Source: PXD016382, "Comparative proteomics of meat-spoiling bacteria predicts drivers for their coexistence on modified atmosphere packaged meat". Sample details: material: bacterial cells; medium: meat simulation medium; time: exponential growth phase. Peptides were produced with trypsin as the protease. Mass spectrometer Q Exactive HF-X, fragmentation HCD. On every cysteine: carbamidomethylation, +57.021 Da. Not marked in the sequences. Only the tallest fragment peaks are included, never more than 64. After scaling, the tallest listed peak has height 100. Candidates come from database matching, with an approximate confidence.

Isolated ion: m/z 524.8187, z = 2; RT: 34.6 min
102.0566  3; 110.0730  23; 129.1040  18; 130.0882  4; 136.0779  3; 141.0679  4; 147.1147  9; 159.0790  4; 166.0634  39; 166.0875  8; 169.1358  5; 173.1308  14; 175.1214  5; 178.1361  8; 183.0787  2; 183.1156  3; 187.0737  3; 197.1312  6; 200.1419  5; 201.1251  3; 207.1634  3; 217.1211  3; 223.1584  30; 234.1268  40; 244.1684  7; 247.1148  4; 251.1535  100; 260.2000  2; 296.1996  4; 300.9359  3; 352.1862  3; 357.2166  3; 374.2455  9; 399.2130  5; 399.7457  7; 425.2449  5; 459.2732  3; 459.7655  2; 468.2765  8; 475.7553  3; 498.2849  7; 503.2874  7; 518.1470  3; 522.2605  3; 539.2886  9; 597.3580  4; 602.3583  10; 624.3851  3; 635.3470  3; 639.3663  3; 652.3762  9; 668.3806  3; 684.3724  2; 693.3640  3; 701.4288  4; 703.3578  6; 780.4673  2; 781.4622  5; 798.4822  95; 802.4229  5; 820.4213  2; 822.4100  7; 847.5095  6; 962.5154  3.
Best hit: LHPVVENLK (prob. 0.99)
Molecular formula: C48H81N13O13; Monoisotopic mass: 1047.6077 Da; Error: +14.5 ppm; Bond coverage: 8 of 8; From protein: MazG nucleotide pyrophosphohydrolase domain-containing protein (RAK27_04195, A0AAW9JN55); Organism: Carnobacterium maltaromaticum; Stretches of unproven order: none
What each peak is:
| m/z | ion |
|---|---|
| 251.1535 | b2 |
| 798.4822 | y7 |
| 223.1584 | a2 |
| 110.0730 | immonium H |
| 129.1040 | y1-H2O |
| 602.3583 | y5 |
| 652.3762 | int(PVVENL) |
| 539.2886 | int(PVVEN) |
| 374.2455 | y3 |
| 147.1147 | y1 |
| 468.2765 | y8++ |
| 503.2874 | y4 |
| 399.7457 | y7++ |
| 197.1312 | int(PV) |
| 425.2449 | int(PVVE) |
| 169.1358 | int(PV-CO) |
| 781.4622 | y7-NH3 |
| 130.0882 | y1-NH3 |
| 296.1996 | int(PVV) |
| 701.4288 | y6 |
| 459.2732 | y8-H2O++ |
| 102.0566 | immonium E |
| 357.2166 | y3-NH3 |
| 260.2000 | y2 |
| 780.4673 | y7-H2O |
| 459.7655 | y8-NH3++ |